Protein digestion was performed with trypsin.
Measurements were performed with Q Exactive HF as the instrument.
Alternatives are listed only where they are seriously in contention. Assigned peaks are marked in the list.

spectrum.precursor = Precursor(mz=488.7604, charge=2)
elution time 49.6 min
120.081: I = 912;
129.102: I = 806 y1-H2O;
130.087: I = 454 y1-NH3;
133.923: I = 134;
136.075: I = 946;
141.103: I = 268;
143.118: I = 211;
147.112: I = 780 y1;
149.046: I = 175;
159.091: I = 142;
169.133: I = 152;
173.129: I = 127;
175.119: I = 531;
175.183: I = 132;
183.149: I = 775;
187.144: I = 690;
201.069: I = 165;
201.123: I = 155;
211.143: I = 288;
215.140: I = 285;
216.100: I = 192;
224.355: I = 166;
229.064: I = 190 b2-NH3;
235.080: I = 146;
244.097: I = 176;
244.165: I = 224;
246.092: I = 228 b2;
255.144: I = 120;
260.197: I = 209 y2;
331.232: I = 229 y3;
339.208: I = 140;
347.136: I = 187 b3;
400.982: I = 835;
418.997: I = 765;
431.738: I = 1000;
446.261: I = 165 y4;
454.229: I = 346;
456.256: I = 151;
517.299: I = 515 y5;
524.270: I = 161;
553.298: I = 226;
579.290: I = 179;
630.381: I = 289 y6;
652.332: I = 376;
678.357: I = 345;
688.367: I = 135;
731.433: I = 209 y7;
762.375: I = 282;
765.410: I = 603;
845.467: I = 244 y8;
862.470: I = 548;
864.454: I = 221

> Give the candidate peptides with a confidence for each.
MNTLADALK
Confidence in the match: confident

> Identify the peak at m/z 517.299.
At m/z 517.299: y5, corresponding to the last 5 residues (ADALK), charge 1+.

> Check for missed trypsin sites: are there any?
None.

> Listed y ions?
y1, y2, y3, y4, y5, y6, y7 and y8.